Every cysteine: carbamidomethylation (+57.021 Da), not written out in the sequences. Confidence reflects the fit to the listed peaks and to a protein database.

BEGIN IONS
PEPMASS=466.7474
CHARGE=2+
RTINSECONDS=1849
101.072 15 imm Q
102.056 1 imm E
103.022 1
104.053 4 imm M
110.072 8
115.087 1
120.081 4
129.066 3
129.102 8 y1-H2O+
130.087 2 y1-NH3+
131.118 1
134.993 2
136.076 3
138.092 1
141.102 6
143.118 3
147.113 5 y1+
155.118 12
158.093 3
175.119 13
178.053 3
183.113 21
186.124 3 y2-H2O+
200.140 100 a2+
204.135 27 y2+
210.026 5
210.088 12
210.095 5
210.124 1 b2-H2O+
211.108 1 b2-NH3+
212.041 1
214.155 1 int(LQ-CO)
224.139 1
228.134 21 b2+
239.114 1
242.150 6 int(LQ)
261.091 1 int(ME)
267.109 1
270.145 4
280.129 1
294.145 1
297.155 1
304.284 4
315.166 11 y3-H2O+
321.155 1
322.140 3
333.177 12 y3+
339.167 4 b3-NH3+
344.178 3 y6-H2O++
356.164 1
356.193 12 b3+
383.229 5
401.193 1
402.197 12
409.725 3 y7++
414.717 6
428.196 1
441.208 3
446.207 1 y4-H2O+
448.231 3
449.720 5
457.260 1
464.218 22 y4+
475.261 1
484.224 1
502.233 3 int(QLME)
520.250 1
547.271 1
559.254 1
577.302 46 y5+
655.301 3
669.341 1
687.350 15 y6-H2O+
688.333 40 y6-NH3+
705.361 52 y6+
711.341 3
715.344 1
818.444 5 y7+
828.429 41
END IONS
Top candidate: NLQLMEGK 99%
Modified residues: none
Formula: C39H69N11O13S
Error: +0.6 ppm
Explained intensity: 66%
Cleavages seen: 7 of 7
Protein: Breast cancer type 1 susceptibility protein (BRCA1, P38398)
Position in protein: 665-672
Precursor neutral mass: 931.480 Da

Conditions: Origin (species): Homo sapiens. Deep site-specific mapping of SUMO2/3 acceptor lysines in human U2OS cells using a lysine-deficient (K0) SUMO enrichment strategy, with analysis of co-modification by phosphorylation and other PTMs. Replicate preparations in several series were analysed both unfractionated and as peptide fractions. Protein cleavage by trypsin. The technique used to fragment the peptides was HCD.